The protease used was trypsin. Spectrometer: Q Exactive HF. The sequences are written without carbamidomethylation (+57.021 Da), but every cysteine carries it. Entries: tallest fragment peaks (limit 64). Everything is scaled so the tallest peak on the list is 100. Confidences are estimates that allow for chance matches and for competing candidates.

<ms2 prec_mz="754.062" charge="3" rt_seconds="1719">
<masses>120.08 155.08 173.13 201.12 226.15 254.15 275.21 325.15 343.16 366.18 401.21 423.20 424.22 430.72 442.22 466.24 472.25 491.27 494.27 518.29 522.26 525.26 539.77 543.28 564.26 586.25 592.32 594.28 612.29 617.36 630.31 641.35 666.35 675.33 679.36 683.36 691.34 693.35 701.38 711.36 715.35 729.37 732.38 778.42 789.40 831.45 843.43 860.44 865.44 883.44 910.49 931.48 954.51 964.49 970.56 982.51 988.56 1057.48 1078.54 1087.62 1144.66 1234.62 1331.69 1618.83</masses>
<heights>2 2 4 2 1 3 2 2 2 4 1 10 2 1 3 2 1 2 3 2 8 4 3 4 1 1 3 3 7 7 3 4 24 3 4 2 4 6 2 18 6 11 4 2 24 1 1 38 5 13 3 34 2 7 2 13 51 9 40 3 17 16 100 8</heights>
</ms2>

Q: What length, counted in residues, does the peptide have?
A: A total of 23 residues.

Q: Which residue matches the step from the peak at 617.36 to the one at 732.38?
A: The interval measures 115.02 and matches aspartate (D), residue mass 115.03.

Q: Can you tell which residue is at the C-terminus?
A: That is lysine (K).

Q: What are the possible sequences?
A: TVPGSTVTSVPGVFAAGDVQDKK
Probability: 99%
Other contenders: none

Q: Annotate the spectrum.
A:
| m/z | ion |
|---|---|
| 1331.69 | y(13) |
| 1078.54 | y(10) |
| 860.44 | y(8) |
| 931.48 | y(9) |
| 666.35 | y(13)^2 |
| 789.40 | y(7) |
| 1618.83 | y(16) |
| 617.36 | y(5) |
| 715.35 | y(6)-NH3 |
| 543.28 | b(6) |
| 173.13 | a(2) |
| 525.26 | b(6)-H2O |
| 732.38 | y(6) |
| 442.22 | b(5) |
| 539.77 | y(10)^2 |
| 254.15 | internal-VPG |
| 466.24 | y(9)^2 |
| 120.08 | F immonium |
| 343.16 | internal-DVQ |
| 275.21 | y(2) |
| 155.08 | internal-PG |
| 518.29 | y(4) |
| 201.12 | b(2) |
| 430.72 | y(8)^2 |
| 401.21 | internal-PGVF |
| 472.25 | internal-PGVFA |

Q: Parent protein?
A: Thioredoxin reductase (PPAR00522_LOCUS14287, A0A7S0V3V0, Polytomella parva), residues 274 to 296.